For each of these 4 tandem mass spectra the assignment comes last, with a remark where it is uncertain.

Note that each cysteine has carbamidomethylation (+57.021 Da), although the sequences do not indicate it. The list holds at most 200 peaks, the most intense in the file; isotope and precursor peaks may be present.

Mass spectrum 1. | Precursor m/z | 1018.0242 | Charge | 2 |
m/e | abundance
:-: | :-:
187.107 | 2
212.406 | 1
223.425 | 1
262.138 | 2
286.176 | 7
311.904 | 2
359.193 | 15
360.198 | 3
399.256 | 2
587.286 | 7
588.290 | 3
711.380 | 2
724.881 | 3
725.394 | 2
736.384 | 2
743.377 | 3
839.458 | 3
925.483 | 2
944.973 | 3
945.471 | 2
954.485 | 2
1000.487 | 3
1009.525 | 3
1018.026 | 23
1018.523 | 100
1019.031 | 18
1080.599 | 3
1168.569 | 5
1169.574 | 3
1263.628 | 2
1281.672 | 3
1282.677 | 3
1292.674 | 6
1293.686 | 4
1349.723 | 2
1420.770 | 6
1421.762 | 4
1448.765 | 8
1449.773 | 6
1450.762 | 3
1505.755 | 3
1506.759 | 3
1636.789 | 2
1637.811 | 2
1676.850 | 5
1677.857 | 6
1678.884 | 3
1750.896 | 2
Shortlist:
* SVVLMSHLGRPDGVPMPDK: firm
Annotation:
187.107	b(2)
262.138	y(2)
286.176	b(3)
359.193	y(3)
360.198	y(3) 13C
399.256	b(4)
587.286	y(5)
588.290	y(5) 13C
724.881	b(14)++
736.384	b(7)-H2O
743.377	y(7)
944.973	b(18)++
945.471	b(18)++ 13C
1009.525	parent-NH3++
1018.026	parent++
1080.599	b(10)
1168.569	y(11)
1169.574	y(11) 13C
1263.628	y(12)-H2O
1281.672	y(12)
1282.677	y(12) 13C
1292.674	b(12)
1293.686	b(12) 13C
1349.723	b(13)
1420.770	a(14)
1421.762	a(14) 13C
1448.765	b(14)
1449.773	b(14) 13C
1505.755	y(14)
1506.759	y(14) 13C
1636.789	y(15)
1676.850	b(16)
1677.857	b(16) 13C

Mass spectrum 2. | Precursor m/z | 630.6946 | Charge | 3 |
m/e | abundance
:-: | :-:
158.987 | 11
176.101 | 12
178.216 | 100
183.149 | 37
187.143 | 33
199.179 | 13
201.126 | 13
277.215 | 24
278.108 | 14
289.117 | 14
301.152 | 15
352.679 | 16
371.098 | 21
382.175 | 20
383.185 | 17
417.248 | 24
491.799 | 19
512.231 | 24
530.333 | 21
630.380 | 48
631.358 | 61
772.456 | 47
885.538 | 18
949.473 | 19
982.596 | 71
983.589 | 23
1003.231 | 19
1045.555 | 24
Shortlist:
* FAYLVSNIPIELLGNVK: good
Annotation:
301.152	internal-VSN
382.175	b(3)
417.248	y(4)
491.799	y(9)++
530.333	y(5)
772.456	y(7)
885.538	y(8)
982.596	y(9)

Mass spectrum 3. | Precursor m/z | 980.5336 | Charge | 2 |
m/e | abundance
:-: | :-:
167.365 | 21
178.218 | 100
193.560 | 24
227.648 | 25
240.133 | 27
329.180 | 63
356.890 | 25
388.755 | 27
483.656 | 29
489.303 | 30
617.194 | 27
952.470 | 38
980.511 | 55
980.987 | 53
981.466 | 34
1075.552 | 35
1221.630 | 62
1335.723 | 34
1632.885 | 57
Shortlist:
* EKAPSIIFIDELDAIGTK: tentative
Annotation:
240.133	b(2)-H2O
329.180	b(3)
489.303	y(5)
1221.630	y(11)

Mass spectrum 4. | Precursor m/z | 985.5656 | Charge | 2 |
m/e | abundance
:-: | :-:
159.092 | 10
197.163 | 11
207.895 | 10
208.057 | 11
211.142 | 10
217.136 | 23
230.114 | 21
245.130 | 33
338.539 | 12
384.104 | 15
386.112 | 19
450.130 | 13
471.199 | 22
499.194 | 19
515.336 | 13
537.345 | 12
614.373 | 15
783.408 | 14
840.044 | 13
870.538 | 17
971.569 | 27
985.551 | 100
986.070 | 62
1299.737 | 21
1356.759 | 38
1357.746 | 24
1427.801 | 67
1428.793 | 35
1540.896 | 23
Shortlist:
* KLGMIAGGTGITPMLQLIR: good
Annotation:
217.136	internal-MI-CO
245.130	internal-MI
614.373	b(6)
870.538	y(7)
971.569	y(8)
1299.737	y(12)
1356.759	y(13)
1427.801	y(14)
1428.793	y(14) 13C
1540.896	y(15)

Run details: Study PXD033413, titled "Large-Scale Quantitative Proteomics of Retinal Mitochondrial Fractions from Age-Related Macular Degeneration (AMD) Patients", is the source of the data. The sample was prepared from Homo sapiens. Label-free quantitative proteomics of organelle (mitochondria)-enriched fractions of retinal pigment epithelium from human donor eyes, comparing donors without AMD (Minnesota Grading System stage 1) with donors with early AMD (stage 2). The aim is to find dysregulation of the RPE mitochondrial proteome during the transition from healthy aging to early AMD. The enzyme used for digestion was trypsin. Tandem mass spectra were obtained on Orbitrap Fusion Lumos.